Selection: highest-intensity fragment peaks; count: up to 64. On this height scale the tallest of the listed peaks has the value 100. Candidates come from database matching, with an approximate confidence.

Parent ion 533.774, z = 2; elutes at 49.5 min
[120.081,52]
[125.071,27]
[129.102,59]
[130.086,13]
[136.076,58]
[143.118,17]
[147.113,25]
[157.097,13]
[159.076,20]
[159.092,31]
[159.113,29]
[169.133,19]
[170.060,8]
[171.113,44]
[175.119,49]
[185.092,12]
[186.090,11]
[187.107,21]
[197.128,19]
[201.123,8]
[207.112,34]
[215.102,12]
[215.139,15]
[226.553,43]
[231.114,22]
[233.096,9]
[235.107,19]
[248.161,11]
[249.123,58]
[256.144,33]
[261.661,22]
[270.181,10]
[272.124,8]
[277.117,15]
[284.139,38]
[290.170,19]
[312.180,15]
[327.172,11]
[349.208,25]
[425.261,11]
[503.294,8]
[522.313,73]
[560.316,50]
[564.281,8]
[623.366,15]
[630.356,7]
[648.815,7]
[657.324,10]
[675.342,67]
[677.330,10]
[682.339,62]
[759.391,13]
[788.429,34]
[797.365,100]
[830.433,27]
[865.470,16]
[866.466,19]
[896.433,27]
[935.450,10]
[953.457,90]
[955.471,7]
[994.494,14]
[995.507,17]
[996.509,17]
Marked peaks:
120.08	imm F
129.10	y1-H2O
130.09	y1-NH3
143.12	a2
147.11	y1
171.11	b2
248.16	y2
270.18	b3
272.12	internal GVD
349.21	y3
682.34	y6
797.37	y7
896.43	y8
935.45	y9-H2O
953.46	y9
Proposed sequence: LGVDFGETTK
Reliability: 99%
Modified residues: none | Elemental formula: C47H75N11O17 | Calculated monoisotopic mass: 1065.5342 Da | Bonds covered: 7 of 9 | Protein's organism: Fervidobacterium pennivorans | Residues whose order the peaks leave open: F5-E7

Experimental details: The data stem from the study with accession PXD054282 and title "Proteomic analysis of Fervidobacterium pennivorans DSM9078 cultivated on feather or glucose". Biological source: Fervidobacterium pennivorans DSM 9078. Sample conditions: strain: DSM 9078; genome: CP003260. For digestion, trypsin was used. Note that the instrument was Orbitrap Exploris 480.